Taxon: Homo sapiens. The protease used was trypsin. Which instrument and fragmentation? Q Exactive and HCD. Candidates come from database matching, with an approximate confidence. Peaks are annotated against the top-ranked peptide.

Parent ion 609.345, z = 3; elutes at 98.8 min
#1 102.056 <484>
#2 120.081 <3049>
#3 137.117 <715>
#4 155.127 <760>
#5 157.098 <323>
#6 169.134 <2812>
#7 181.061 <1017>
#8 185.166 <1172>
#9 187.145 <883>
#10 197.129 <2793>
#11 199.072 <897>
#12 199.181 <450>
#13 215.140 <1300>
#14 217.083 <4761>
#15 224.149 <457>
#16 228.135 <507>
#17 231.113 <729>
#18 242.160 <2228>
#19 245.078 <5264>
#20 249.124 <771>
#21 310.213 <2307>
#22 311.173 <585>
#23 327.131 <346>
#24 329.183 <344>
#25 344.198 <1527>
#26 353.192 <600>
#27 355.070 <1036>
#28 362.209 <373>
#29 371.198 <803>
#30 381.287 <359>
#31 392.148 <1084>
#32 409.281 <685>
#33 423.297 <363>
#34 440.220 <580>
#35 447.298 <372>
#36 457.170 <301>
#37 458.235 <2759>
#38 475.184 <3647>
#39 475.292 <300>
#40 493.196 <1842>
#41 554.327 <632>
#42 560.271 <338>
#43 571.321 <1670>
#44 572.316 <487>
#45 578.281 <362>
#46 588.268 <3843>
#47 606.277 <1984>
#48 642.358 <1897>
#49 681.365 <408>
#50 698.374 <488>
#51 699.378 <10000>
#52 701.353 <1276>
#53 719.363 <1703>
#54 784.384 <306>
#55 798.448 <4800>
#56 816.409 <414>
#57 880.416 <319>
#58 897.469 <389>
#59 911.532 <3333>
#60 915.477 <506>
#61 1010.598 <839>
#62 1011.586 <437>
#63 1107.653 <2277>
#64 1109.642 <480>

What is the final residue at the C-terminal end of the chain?
It is lysine (K).

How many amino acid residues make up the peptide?
17 amino acid residues.

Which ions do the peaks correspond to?
102.056 -> imm E; 120.081 -> imm F; 137.117 -> y1-H2O; 155.127 -> y1; 157.098 -> internal-VG; 169.134 -> internal-PV-CO; 187.145 -> internal-TI-CO; 197.129 -> internal-PV; 215.140 -> internal-TI; 217.083 -> a2; 224.149 -> y2-H2O; 228.135 -> internal-VGA; 231.113 -> internal-FT-H2O; 242.160 -> y2; 245.078 -> b2; 249.124 -> internal-FT; 310.213 -> internal-IPV; 329.183 -> internal-GALS; 344.198 -> internal-FTI-H2O; 353.192 -> y3-H2O; 362.209 -> internal-FTI; 371.198 -> y3; 392.148 -> b3; 409.281 -> internal-PVLV; 423.297 -> internal-IIPV; 440.220 -> y4-H2O; 458.235 -> y4; 475.184 -> b4-H2O; 475.292 -> internal-FTII; 493.196 -> b4; 554.327 -> y11++; 571.321 -> y5; 578.281 -> a5; 588.268 -> b5-H2O; 606.277 -> b5; 642.358 -> y6; 681.365 -> y7-H2O; 699.378 -> y7; 701.353 -> b6-H2O; 719.363 -> b6; 798.448 -> y8; 816.409 -> b7; 897.469 -> b8-H2O; 911.532 -> y9; 915.477 -> b8; 1010.598 -> y10; 1107.653 -> y11; 1109.642 -> b10-H2O

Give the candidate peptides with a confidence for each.
DEFTIIPVLVGALSESK[Label:13C(6)15N(2)]
Assignment confidence: strong, 90%